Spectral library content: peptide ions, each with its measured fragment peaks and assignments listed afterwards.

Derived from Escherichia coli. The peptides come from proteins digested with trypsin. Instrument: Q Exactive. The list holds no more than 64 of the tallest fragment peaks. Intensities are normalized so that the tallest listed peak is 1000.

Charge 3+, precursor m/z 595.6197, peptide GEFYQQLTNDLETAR
* 136.076=1000 <immonium Y>
* 141.066=321
* 159.076=311 <a2>
* 175.119=324 <y1>
* 183.149=346
* 187.071=265 <b2>
* 197.128=180
* 211.144=267
* 283.143=185 <int FY-CO>
* 311.136=307 <int FY>
* 334.137=212 <b3>
* 347.201=185 <y3>
* 476.247=792 <y4>
* 541.352=203
* 589.332=654 <y5>
* 704.352=261 <y6>
* 818.398=316 <y7>
How sure: 0.99

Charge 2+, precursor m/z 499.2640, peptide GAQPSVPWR
* 70.066=165 <immonium P>
* 72.081=74 <immonium V>
* 84.045=202 <immonium Q-NH3>
* 84.081=19
* 86.097=76
* 101.071=1000 <a2>
* 110.072=15
* 120.081=15
* 129.066=282 <b2>
* 129.102=20
* 141.102=18
* 146.092=85
* 157.097=18 <int PS-CO>
* 159.112=34
* 167.082=13 <int PS-H2O>
* 175.119=54 <y1>
* 185.091=25 <int PS>
* 200.103=13 <int AQ>
* 209.092=15
* 217.119=16
* 229.129=22 <a3>
* 257.124=55 <b3>
* 266.150=18
* 284.138=20 <int PW>
* 297.120=14
* 314.171=21
* 441.223=54 <y3-NH3>
* 458.251=116 <y3>
* 557.318=13 <y4>
* 644.351=52 <y5>
* 741.403=432 <y6>
* 852.429=18 <y7-NH3>
How sure: 0.99